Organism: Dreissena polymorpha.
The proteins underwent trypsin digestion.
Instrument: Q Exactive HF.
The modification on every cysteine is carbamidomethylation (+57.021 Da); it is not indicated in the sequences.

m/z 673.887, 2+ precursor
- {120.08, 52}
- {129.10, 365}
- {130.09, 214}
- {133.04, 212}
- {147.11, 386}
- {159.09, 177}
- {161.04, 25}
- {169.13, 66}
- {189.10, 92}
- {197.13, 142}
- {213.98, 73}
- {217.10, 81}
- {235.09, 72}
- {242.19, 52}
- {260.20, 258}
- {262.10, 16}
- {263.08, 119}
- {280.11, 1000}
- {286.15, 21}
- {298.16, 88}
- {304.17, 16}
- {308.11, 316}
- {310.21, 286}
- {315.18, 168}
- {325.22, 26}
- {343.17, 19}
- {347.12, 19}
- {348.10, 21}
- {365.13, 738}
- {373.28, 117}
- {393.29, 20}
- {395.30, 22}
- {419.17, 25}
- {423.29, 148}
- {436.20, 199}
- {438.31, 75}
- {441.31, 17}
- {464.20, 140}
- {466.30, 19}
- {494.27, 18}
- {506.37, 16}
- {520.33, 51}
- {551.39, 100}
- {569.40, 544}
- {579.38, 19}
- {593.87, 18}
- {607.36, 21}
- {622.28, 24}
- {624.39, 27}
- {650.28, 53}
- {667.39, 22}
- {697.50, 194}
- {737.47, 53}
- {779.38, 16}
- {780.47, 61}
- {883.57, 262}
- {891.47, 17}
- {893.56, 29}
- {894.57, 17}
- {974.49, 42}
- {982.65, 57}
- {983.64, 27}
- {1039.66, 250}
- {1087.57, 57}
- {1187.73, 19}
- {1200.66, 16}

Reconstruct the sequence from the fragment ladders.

Precursor: m/z 673.887; charge: 2+; neutral mass: 1345.759 Da.

Series: y; read from: C-terminus; start: water plus a proton (19.018):
y1 147.11: +128.09 = K
y2 260.20: +113.09 = L/I
y3 373.28: +113.08 = L/I
y5 569.40: +196.12 = a gap that may be P + V (this step gives no order)
y6 697.50: +128.10 = K
y7 883.57: +186.07 = W
y? 1039.66: +156.09 = a gap that may be R, or G + V (this step gives no order)
Gap between the last y ion and the whole peptide (MH+): 307.11 = a gap that may be C(+57.02) + F (this step gives no order)

The b ions, taken from the N-terminus, build up from a proton (1.007):
b2 308.11: +307.10 = a gap that may be C(+57.02) + F (this step gives no order)
b3 365.13: +57.02 = G
b4 464.20: +99.07 = V
b5 650.28: +186.08 = W
b? 974.49: +324.21 = a gap that this step does not resolve
b? 1087.57: +113.08 = L/I
b? 1200.66: +113.09 = L/I
What remains between the final b ion and the whole peptide (MH+, less water)? 128.10 = K

Partial sequence: <307.10>GVWK<196.12>LLK. Mass does not tell L from I, so L stands for either.

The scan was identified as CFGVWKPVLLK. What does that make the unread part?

- C[+57.0215]F: calculated 307.099, observed 307.10
- PV: calculated 196.121, observed 196.12
The peptide's calculated mass is 1345.758 Da.

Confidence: 0.99
Peak assignments: [(120.08, "immonium F"), (129.10, "y1-H2O+"), (130.09, "y1-NH3+"), (133.04, "a1+"), (147.11, "y1+"), (159.09, "immonium W"), (169.13, "int(PV-CO)"), (197.13, "int(PV)"), (242.19, "y2-H2O+"), (260.20, "y2+"), (280.11, "a2+"), (286.15, "int(VW)"), (304.17, "int(FGV)"), (308.11, "b2+"), (310.21, "int(PVL)"), (315.18, "int(WK)"), (325.22, "int(KPV)"), (343.17, "int(GVW)"), (347.12, "b3-H2O+"), (365.13, "b3+"), (373.28, "y3+"), (423.29, "int(PVLL)"), (436.20, "a4+"), (438.31, "int(KPVL)"), (464.20, "b4+"), (520.33, "y9++"), (569.40, "y5+"), (593.87, "y10++"), (622.28, "a5+"), (650.28, "b5+"), (697.50, "y6+"), (883.57, "y7+"), (974.49, "b8+"), (1039.66, "y9+"), (1087.57, "b9+"), (1200.66, "b10+")]